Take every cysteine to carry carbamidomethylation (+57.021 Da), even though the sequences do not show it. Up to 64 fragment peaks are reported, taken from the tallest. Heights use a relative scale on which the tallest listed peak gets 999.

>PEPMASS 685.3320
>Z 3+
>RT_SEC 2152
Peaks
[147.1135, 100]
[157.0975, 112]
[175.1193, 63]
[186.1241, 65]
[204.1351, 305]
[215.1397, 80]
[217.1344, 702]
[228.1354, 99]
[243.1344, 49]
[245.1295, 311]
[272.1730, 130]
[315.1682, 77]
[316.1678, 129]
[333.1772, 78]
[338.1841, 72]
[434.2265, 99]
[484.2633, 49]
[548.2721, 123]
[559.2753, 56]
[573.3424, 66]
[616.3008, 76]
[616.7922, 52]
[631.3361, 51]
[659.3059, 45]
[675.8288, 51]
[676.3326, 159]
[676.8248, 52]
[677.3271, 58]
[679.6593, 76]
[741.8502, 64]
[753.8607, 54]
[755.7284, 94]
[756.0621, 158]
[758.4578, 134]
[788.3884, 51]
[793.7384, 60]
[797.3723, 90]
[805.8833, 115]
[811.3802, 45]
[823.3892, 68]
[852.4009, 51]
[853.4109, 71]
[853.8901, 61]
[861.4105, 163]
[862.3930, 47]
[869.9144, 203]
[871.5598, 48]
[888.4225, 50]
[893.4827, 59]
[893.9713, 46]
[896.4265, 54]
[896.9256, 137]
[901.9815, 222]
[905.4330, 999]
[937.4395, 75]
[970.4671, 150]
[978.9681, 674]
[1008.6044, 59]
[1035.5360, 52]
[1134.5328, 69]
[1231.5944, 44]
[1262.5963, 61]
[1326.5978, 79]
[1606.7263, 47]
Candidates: {"PFAQQRPYENFQNTEGK": 0.99}
Modified residues: none
Elemental formula: C91H132N26O29
Monoisotopic mass: 2052.9654 Da
Intensity explained: 70%
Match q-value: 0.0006
Protein: Receptor-interacting serine/threonine-protein kinase 1 (RIPK1, Q13546)
Protein positions: 419-435
Observed mass: 2052.974 Da
Annotation: 147.11 -> y(1), 204.14 -> y(2), 333.18 -> y(3), 434.23 -> y(4), 548.27 -> y(5), 676.33 -> y(6), 823.39 -> y(7), 937.44 -> y(8), 1326.60 -> y(11), 741.85 -> y(12)^2, 805.88 -> y(13)^2, 869.91 -> y(14)^2, 905.43 -> y(15)^2, 978.97 -> y(16)^2, 245.13 -> b(2), 316.17 -> b(3), 559.28 -> b(9)^2, 1231.59 -> b(10), 616.30 -> b(10)^2, 753.86 -> b(12)^2, 861.41 -> b(14)^2, 186.12 -> y(2)-H2O, 315.17 -> y(3)-H2O, 659.31 -> y(6)-NH3, 797.37 -> y(13)-NH3^2, 896.43 -> y(15)-H2O^2, 896.93 -> y(15)-NH3^2, 970.47 -> y(16)-NH3^2, 852.40 -> b(14)-H2O^2, 217.13 -> a(2), 679.66 -> precursor-NH3^3, 484.26 -> internal AQQR

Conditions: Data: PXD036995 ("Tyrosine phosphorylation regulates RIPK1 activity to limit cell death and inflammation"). Species sampled: Homo sapiens. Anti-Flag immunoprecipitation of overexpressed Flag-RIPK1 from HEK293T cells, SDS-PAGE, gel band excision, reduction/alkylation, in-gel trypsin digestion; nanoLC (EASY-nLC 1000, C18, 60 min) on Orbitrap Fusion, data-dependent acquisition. Sample conditions: strain: HEK293T; material: cells; genotype: overexpression of Flag-tagged human RIPK1; treatment: anti-Flag pull-down of Flag-RIPK1; extract: anti-Flag immunoprecipitate, in-gel tryptic digest. The protease used was trypsin. Instrument used: Orbitrap Fusion. Fragmentation used: HCD.